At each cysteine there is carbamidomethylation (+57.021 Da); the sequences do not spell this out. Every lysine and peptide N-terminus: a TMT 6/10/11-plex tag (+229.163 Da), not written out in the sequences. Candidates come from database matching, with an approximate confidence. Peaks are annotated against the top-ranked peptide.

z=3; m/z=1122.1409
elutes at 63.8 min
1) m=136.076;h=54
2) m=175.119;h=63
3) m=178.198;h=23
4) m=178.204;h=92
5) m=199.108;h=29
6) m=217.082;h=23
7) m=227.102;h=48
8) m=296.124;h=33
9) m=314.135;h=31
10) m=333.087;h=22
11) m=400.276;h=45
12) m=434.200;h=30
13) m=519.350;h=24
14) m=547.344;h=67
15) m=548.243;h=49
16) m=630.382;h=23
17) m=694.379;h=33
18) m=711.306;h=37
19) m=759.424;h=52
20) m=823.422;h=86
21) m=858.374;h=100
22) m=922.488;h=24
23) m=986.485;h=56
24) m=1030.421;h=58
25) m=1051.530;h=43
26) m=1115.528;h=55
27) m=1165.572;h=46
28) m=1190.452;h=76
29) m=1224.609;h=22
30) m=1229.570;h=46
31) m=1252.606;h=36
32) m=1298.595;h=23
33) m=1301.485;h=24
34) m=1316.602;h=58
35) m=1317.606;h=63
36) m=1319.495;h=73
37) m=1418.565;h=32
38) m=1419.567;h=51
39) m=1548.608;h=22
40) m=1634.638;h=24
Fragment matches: 136.076 imm(Y) | 175.119 y1 | 199.108 int. PE-CO | 217.082 int. ES | 227.102 int. PE | 296.124 int. SPE-H2O | 314.135 int. SPE | 333.087 int. CGD | 400.276 b2 | 434.200 y4 | 519.350 a3 | 547.344 b3 | 548.243 y5 | 630.382 b4-CH4SO | 694.379 b4 | 711.306 y6 | 759.424 b5-CH4SO | 823.422 b5 | 858.374 y7 | 922.488 b6-CH4SO | 986.485 b6 | 1030.421 y9 | 1051.530 b7-CH4SO | 1115.528 b7 | 1165.572 b8-CH4SO | 1190.452 y10 | 1229.570 b8 | 1252.606 b9-CH4SO | 1298.595 b9-H2O | 1301.485 y11-H2O | 1316.602 b9 | 1317.606 b9 iso1 | 1319.495 y11 | 1418.565 y12 | 1419.567 y12 iso1 | 1634.638 y14
Top hit: GLFM[Oxidation]EYENSPESTSEVECGDFYNSGDR (99%)
Mods: oxidation on M4
Formula: C139[13C]4H207N34[15N]O55S2
Monoisotopic mass: 3363.4023 Da
Precursor error: -0.4 ppm
Explained intensity: 91%
Source protein: Acyl-coenzyme A synthetase ACSM1, mitochondrial (Acsm1, Q91VA0)
Species: Mus musculus
Specificity: one end was not made by the enzyme

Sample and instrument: The material is from Mus musculus. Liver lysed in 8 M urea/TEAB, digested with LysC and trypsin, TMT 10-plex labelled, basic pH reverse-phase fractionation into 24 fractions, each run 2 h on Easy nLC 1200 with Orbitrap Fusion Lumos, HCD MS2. Recorded for this sample: run type: fraction series; material: liver; genotype: Hlcs floxed; time: 24 h fasted; tmt mix: eGFP-injected control and iCre-injected Hlcs liver knockout; fraction: 19. The digest was prepared with trypsin. The mass spectrometer used was Orbitrap Fusion Lumos, with HCD as the fragmentation method.